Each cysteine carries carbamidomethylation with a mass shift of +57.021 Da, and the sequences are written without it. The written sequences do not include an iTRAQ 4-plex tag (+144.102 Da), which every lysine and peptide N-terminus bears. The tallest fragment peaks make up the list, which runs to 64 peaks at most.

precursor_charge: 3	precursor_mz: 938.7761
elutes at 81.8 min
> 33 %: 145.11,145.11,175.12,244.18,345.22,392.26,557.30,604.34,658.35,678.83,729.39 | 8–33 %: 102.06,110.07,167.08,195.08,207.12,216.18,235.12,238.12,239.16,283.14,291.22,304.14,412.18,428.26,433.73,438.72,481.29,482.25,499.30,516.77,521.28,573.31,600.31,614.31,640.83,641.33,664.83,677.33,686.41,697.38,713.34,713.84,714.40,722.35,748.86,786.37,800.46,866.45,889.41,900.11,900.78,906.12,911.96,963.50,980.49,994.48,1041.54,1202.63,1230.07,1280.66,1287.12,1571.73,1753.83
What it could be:
  IGGGREPTEGEESAGLS(ph)PHATPDAVR: 0.99
PTMs: phosphorylation on S17
Molecular formula: C111[13C]3H185N35[15N]O45P
Calculated mass: 2813.3103 Da
Precursor mass error: -1.4 ppm
Intensity explained: 59%
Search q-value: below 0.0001
From protein: Protein inturned (Intu, Q059U7)
Protein's organism: Mus musculus
Neutral mass: 2813.306 Da
Peak assignments: 102.06 -> E immonium, 110.07 -> H immonium, 145.11 -> cleaved tag, 175.12 -> y1, 207.12 -> internal PH-CO, 235.12 -> internal PH, 345.22 -> y3, 433.73 -> y8++, 482.25 -> y9++, 516.77 -> y10-H3PO4++, 521.28 -> b9++, 557.30 -> y5, 573.31 -> y11-H3PO4++, 614.31 -> b11++, 658.35 -> y6, 677.33 -> y13-H2O++, 678.83 -> b12++, 686.41 -> a6, 697.38 -> b6-NH3, 713.34 -> b13-H2O++, 713.84 -> b13-NH3++, 714.40 -> b6, 722.35 -> b13++, 729.39 -> y7, 748.86 -> b14-H2O++, 786.37 -> b15++, 866.45 -> y8, 906.12 -> precursor-H3PO4+++, 963.50 -> y9, 994.48 -> b19-H3PO4++, 1041.54 -> b9, 1202.63 -> y12-H3PO4, 1230.07 -> y25-H3PO4++, 1571.73 -> b15, 1753.83 -> b17-H3PO4

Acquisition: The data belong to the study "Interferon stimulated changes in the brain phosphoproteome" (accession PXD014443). Taxon: Mus musculus. Conditions of this sample: material: primary astrocytes; extract: singly phosphorylated peptides; fraction: 2. Protease used: trypsin. The peptides were measured on Q Exactive.